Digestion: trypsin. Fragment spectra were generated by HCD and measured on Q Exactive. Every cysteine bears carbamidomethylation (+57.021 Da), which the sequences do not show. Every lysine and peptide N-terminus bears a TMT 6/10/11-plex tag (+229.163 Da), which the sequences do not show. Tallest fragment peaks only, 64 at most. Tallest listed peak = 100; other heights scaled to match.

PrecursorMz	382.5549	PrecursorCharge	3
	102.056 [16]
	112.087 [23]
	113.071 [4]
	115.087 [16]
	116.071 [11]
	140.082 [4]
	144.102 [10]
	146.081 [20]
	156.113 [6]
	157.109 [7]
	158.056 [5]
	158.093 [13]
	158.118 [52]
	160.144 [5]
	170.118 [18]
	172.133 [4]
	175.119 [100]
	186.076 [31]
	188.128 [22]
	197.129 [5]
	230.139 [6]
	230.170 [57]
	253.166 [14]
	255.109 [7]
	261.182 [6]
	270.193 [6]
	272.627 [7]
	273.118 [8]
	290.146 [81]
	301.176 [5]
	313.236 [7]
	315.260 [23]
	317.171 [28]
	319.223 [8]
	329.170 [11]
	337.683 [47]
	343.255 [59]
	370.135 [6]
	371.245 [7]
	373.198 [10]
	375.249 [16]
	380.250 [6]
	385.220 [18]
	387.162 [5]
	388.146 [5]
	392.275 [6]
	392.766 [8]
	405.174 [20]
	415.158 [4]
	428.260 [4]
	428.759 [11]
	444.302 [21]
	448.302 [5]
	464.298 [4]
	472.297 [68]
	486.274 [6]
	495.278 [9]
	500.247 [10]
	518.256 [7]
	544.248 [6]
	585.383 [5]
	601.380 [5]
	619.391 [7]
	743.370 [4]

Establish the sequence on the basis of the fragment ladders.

A precursor at m/z 382.5549 with charge 3+ means a neutral mass of 1144.643 Da.

y series, read from the C-terminus, beginning at water plus a proton (19.018):
y1 175.119: +156.101 = R
y2 290.146: +115.027 = D
y3 405.174: +115.028 = D
From the end of the y ladder to the whole peptide (MH+): 740.48 = residues left unassigned

b-ion ladder, read starting at the N-terminus, from a single proton (1.007):
b1 343.255: +342.248 = L/I with the terminal +229.16
b2 472.297: +129.042 = E
b3 585.383: +113.086 = L/I

Joining the ladders at b 585.383 and y 405.174: 156.10 = R

Assigned peptide LELRDDR, theoretical mass 1144.640 Da. Telling L from I takes more than these masses.

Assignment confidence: very strong
Assigned peaks: 175.119: y1 | 290.146: y2 | 472.297: b2 | 343.255: b1 | 230.170: whole tag | 337.683: y5++ | 315.260: a1 | 112.087: immonium R-NH3 | 444.302: a2 | 405.174: y3 | 385.220: int. LRD | 102.056: immonium E | 158.093: y1-NH3 | 329.170: y5-NH3++ | 428.759: b5++ | 500.247: int. LRDD | 273.118: y2-NH3 | 157.109: y1-H2O | 371.245: b4++ | 272.627: y4-NH3++ | 544.248: y4-NH3 | 270.193: int. LR | 486.274: b6++ | 388.146: y3-NH3 | 585.383: b3 | 387.162: y3-H2O